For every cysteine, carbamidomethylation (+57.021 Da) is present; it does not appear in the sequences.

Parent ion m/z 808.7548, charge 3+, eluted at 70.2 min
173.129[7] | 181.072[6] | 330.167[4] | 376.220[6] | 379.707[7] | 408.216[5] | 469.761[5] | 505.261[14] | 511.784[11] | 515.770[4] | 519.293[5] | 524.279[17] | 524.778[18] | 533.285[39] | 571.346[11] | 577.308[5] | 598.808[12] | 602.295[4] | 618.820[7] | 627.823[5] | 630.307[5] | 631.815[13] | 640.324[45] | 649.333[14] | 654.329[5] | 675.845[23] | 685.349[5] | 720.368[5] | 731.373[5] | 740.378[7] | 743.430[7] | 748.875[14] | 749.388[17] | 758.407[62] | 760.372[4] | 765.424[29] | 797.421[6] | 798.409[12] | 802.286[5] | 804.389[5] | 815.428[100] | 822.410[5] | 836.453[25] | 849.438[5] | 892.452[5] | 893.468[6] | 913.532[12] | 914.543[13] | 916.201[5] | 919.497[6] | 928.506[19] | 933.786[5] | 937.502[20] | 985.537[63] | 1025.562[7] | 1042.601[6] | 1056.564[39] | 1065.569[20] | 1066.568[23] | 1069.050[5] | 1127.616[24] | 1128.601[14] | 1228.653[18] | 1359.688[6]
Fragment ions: y8 = 815.428; y10 = 985.537; y7 = 758.407; b11-H2O++ = 640.324; b9++ = 533.285; y11 = 1056.564; b6 = 765.424; b7 = 836.453; y12 = 1127.616; b9 M+1 = 1066.568; b12-H2O++ = 675.845; b9 = 1065.569; b8 = 937.502; y9 = 928.506; y13 = 1228.653; b9-NH3++ = 524.778; b9-H2O++ = 524.279; y4 = 505.261; b11++ = 649.333; b14++ = 748.875; y8-NH3 = 798.409; b10++ = 598.808; y7++ = 379.707; b14-NH3++ = 740.378; y14 = 1359.688; b8-H2O = 919.497; y3 = 376.220; b1 = 181.072; y8-H2O = 797.421; y8++ = 408.216; b13++ = 720.368
Hits: {"[Carbamyl]-HLARLMATQMTAAGLGPGVEQTK": "secure"}
Mods: carbamylation on the N-terminus
Chemical formula: C102H174N32O32S2
Monoisotopic mass: 2423.2413 Da
Share of listed intensity explained: 76%
Cleavages seen: 14 of 22
Observed mass: 2423.243 Da

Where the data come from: Taxon: Homo sapiens. Enzyme: trypsin. Fragmentation used: HCD.